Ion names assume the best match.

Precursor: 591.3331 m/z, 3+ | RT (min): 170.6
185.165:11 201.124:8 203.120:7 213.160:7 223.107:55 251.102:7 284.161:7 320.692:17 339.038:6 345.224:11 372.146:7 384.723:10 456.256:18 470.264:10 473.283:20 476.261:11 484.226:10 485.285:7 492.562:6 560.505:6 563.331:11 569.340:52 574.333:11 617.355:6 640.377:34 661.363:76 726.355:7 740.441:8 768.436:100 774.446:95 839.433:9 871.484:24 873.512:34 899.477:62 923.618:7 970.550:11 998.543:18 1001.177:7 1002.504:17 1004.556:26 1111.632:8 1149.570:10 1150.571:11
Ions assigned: 345.224: y3 +LGR, 473.283: y4 +Q, 574.333: y5 +T, 661.363: y6 +S, 774.446: y7 +L, 873.512: y8 +V, 1004.556: y9 +M, 456.256: b4, 569.340: b5 +L, 640.377: b6 +A, 320.692: b6 2+, 768.436: b7 +Q, 384.723: b7 2+, 899.477: b8 +M, 998.543: b9 +V, 1111.632: b10 +L, 740.441: a7, 871.484: a8, 970.550: a9, 185.165: internal-VL-CO, 201.124: internal-LS, 213.160: internal-VL
Peptide: RALDLAQMVLSTQLGR [0.99]
Mods: none; Precursor error: +0.0 ppm; Intensity explained: 75%; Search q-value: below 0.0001; Organism: Chlorobaculum tepidum; Precursor neutral mass: 1770.977 Da; Order not shown by the fragments: R1-D4, L14-R16
Probably co-isolated: SYATSIFYLLEHGDR, charge 3, m/z 591.29; its peaks: 251.102: b2, 484.226: y4, 726.355: y6, 839.433: y7, 1002.504: y8, 1149.570: y9

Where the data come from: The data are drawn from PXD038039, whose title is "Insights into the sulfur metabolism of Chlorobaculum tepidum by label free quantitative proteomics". The sample analysed here came from Chlorobaculum tepidum TLS. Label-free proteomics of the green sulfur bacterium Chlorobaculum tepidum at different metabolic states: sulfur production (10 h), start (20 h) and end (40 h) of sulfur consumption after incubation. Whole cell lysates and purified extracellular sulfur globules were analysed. The proteins underwent trypsin digestion. Peptides were fragmented with HCD.